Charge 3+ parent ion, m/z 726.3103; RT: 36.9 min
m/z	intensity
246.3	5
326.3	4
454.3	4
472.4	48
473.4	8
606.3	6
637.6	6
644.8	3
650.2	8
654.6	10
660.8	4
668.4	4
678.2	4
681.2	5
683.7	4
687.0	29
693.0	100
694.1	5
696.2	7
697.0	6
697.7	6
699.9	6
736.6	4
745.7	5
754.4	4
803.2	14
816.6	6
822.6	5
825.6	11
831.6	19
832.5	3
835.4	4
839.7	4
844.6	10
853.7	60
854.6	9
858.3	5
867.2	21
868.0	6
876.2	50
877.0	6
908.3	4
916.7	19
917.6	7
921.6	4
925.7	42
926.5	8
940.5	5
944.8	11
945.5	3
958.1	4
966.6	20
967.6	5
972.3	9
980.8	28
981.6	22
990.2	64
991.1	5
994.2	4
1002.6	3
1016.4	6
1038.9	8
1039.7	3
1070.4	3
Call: TPEVTC[Carbamidomethyl]VVVDVSHEDPEVK with a calcium ion in place of two protons (+37.947 Da); the site is not settled (very likely, 90%)
Labelled peaks: y2 at 246.3, y4 at 472.4, y8 at 940.5, y9 at 1039.7, y14²⁺ at 825.6, y15²⁺ at 876.2, y16²⁺ at 925.7, y17²⁺ at 990.2, y18³⁺ at 693.0, b17²⁺ at 966.6, y4-H2O at 454.3, y7-H2O at 835.4, b15-H2O²⁺ at 844.6, y12-H2O²⁺ or y18-H2O³⁺ at 687.0, b15²⁺ or y7 at 853.7, y15-H2O²⁺ or y15-NH3²⁺ at 867.2, y4 13C at 473.4

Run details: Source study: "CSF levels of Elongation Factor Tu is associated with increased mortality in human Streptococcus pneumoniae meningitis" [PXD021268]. Species: Homo sapiens. Digestion of the proteins employed trypsin. Run on LTQ Orbitrap, fragmented with CID. MS2 resolution: low (0.5 m/z tolerance).